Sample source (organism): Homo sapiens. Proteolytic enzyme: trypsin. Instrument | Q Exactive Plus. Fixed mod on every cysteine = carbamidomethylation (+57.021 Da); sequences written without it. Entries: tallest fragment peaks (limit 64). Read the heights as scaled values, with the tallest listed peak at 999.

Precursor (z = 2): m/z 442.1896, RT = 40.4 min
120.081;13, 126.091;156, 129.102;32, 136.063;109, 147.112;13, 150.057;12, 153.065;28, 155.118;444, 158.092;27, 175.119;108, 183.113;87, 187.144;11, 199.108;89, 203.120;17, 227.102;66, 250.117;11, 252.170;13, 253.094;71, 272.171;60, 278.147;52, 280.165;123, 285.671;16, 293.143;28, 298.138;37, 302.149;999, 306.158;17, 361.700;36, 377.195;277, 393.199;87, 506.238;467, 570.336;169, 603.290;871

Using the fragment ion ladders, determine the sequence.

The precursor at m/z 442.1896, charge 2+, has a neutral mass of 882.365 Da.

The y-ion series, read from the C-terminus, with a start of 19.018 (water plus a proton):
y1 175.119: +156.101 = R
y2 306.158: +131.039 = M
y3 377.195: +71.037 = A
y4 506.238: +129.043 = E
y5 603.290: +97.052 = P
Last y -> MH+ (whole peptide): 280.08 = a stretch that the mass alone does not identify

Together the steps give <gap 280.08>PEAMR, with each open stretch written as its mass.

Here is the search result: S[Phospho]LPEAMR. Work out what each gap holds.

S[Phospho]L accounts for the 280.08 gap (calc. 280.082).
The whole peptide comes to 882.367 Da, against 882.365 measured.

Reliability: firm, 99%
Fragment matches:
302.149	y5++
603.290	y5+
506.238	y4+
377.195	y3+
280.165	b3-H3PO4+
175.119	y1+
199.108	internal PE-CO
183.113	b2-H3PO4+
393.199	parent-H3PO4++
253.094	a2+
227.102	internal PE
298.138	internal PEA
293.143	y5-H2O++
158.092	y1-NH3+
306.158	y2+